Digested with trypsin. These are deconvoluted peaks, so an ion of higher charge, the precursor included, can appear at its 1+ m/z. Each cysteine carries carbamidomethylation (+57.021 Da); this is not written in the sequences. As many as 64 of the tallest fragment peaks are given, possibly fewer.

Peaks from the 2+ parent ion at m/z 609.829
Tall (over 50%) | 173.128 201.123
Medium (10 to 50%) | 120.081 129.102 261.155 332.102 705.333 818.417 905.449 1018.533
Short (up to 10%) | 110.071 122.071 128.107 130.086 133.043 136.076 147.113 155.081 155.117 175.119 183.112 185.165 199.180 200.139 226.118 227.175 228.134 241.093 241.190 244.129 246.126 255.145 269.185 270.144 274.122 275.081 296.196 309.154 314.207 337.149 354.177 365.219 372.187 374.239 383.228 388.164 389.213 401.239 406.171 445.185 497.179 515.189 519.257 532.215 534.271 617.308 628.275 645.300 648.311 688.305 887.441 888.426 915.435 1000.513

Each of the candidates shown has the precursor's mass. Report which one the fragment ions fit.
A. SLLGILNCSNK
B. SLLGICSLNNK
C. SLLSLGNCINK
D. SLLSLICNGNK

C
Matched b and y ions per candidate: 6 for A, 6 for B, 12 for C and 9 for D.

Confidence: confident, 99%
Explained peaks: 129.102 = y1-H2O; 130.086 = y1-NH3; 133.043 = imm C(cam); 147.113 = y1; 173.128 = a2; 183.112 = b2-H2O; 199.180 = int. LL-CO; 200.139 = int. IN-CO; 201.123 = b2; 227.175 = int. LL; 228.134 = int. IN; 244.129 = y2-NH3; 246.126 = int. CI-CO; 261.155 = y2; 274.122 = int. CI; 275.081 = int. NC; 296.196 = b3-H2O; 314.207 = b3; 332.102 = int. GNC; 372.187 = int. SLGN; 374.239 = y3; 383.228 = b4-H2O; 388.164 = int. NCI; 401.239 = b4; 445.185 = int. LGNC; 534.271 = y4; 648.311 = y5; 688.305 = y6-NH3; 705.333 = y6; 818.417 = y7; 887.441 = y8-H2O; 888.426 = y8-NH3; 905.449 = y8; 1018.533 = y9